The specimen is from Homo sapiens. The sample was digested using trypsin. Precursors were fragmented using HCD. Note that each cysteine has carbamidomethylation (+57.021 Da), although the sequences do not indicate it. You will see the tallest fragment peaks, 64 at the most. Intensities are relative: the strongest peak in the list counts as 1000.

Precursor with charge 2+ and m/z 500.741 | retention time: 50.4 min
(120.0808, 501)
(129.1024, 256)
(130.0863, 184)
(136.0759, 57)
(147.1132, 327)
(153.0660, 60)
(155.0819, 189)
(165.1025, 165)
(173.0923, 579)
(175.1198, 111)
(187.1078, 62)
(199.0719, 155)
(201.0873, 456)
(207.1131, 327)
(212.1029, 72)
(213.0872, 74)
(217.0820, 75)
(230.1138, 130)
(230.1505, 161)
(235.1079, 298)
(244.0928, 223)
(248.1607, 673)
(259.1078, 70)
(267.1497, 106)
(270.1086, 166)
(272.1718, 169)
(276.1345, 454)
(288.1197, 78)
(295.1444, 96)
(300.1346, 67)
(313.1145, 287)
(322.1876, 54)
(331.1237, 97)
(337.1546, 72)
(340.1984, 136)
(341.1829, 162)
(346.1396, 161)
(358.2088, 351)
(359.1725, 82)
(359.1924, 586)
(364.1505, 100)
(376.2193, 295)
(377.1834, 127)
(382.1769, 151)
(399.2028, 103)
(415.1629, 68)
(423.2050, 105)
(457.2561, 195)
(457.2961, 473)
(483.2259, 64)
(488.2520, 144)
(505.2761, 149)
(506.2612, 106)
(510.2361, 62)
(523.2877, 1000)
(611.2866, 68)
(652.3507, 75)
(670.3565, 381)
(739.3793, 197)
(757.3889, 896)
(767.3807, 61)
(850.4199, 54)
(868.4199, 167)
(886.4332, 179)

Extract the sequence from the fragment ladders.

With m/z 500.741 and charge 2+, the precursor has a neutral mass of 999.467 Da.

y series, C-terminal residue first, counted from water plus a proton (19.018):
y1 147.1132: +128.0954 = K
y2 248.1607: +101.0475 = T
y3 376.2193: +128.0586 = Q
y4 523.2877: +147.0684 = F
y5 670.3565: +147.0688 = F
y6 757.3889: +87.0324 = S
y7 886.4332: +129.0443 = E
From the last y ion to the intact peptide (MH+): 114.04 = perhaps N, or G + G

b series, read from the N-terminus, starting from a proton (1.007):
b2 244.0928: +243.0855 = tentatively D + Q, or E + N, or G + W, order unknown
b3 331.1237: +87.0309 = S

Together the steps give <gap 114.04>ESFFQTK, with each open stretch written as its mass.

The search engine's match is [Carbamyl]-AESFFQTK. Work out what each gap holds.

114.04: [Carbamyl]-A, 114.043 by calculation
Whole peptide: calculated 999.466 Da, measured 999.467.

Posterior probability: 99%
Peak identities: imm. F = 120.08, y1-H2O = 129.10, y1-NH3 = 130.09, y1 = 147.11, ES-H2O internal = 199.07, SF-CO internal = 207.11, QT-H2O internal = 212.10, ES internal = 217.08, QT internal = 230.11, y2-H2O = 230.15, SF internal = 235.11, b2 = 244.09, y2 = 248.16, FF-CO internal = 267.15, FQ internal = 276.13, FF internal = 295.14, b3-H2O = 313.11, b3 = 331.12, ESF-H2O internal = 346.14, y3-H2O = 358.21, FQT-H2O internal = 359.17, y3-NH3 = 359.19, ESF internal = 364.15, y3 = 376.22, FQT internal = 377.18, SFF internal = 382.18, FFQ internal = 423.21, y4-H2O = 505.28, y4-NH3 = 506.26, SFFQ internal = 510.24, y4 = 523.29, y5-H2O = 652.35, y5 = 670.36, y6-H2O = 739.38, y6 = 757.39, y7-H2O = 868.42, y7 = 886.43